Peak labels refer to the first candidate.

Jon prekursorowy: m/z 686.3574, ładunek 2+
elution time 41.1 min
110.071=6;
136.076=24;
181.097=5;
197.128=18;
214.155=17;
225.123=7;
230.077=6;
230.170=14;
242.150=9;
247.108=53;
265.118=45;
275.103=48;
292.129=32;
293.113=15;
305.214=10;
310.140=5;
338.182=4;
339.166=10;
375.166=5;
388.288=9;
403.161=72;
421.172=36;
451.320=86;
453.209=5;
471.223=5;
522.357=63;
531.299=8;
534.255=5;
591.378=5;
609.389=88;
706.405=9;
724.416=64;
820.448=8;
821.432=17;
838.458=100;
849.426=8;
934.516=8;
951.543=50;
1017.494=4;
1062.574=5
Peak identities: 838.458 y5 | 609.389 y3 | 451.320 y1 | 403.161 b3-H2O | 724.416 y4 | 522.357 y2 | 951.543 y6 | 275.103 b2-H2O | 265.118 a2 | 421.172 b3 | 292.129 internal YQ | 136.076 Y immonium | 821.432 y5-NH3 | 214.155 internal QL-CO | 293.113 b2 | 305.214 intact tag | 706.405 y4-H2O | 242.150 internal QL | 531.299 y7-H2O++ | 934.516 y6-NH3 | 820.448 y5-H2O | 230.077 internal ND | 471.223 internal QLND | 1062.574 y7-NH3 | 534.255 b4 | 591.378 y3-H2O
Proposed peptide: EYQLNDSAK[TMTpro], secure, 99%
Chemical formula: C53[13C]7H95N13[15N]2O21 | Theoretical neutral mass: 1370.7002 Da | Error: -0.0 ppm | Share of listed intensity explained: 84% | Backbone bonds with an ion: 7 of 8 | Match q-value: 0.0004 | From protein: Guanine nucleotide-binding protein G(o) subunit alpha (Gnao1, P59215) | Residues: 146-154 | Taxon: Rattus norvegicus | Residues the ladder does not order: E1-Y2

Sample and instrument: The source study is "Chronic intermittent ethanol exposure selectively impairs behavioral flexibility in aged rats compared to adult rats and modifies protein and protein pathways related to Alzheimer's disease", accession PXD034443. The sample derives from Rattus norvegicus. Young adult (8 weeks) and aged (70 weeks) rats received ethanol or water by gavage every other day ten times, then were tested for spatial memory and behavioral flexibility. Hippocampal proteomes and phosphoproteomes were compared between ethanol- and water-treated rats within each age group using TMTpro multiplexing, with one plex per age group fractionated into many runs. Recorded for this sample: material: hippocampus; time: young adult (8 weeks old at start); tmt mix: ethanol gavage and water gavage rats; fraction: 8. enzyme=trypsin. Measured on Q Exactive HF.